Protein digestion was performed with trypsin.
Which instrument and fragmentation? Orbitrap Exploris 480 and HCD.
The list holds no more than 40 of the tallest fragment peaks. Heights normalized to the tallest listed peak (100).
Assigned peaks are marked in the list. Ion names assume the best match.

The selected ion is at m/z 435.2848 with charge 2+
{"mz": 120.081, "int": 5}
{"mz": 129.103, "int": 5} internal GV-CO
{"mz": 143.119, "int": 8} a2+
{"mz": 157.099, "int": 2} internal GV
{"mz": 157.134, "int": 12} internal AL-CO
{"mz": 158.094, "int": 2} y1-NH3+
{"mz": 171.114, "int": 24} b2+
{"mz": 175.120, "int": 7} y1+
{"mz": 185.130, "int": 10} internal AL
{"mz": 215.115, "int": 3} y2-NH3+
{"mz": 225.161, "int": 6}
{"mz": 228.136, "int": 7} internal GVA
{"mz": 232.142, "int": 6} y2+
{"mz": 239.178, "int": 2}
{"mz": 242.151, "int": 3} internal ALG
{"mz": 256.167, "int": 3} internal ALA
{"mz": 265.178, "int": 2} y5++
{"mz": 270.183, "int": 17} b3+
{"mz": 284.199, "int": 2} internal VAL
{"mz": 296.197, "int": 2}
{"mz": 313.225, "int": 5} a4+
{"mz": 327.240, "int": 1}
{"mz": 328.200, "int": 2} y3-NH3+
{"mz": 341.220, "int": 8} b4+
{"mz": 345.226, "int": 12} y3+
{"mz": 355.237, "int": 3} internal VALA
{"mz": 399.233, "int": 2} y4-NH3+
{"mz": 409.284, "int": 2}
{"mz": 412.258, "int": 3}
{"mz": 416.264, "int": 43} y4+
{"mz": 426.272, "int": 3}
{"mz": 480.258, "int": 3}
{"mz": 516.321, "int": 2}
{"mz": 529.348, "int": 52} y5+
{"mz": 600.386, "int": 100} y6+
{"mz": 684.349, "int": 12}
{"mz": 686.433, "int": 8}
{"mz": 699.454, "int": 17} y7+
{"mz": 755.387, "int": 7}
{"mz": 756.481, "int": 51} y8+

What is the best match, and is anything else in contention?
LGVALALGR [very strong, 99%]

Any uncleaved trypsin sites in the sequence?
Missed cleavages: none.

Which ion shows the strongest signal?
Ion: y6+. m/z: 600.386. Corresponds to the last 6 residues (ALALGR), charge 1+.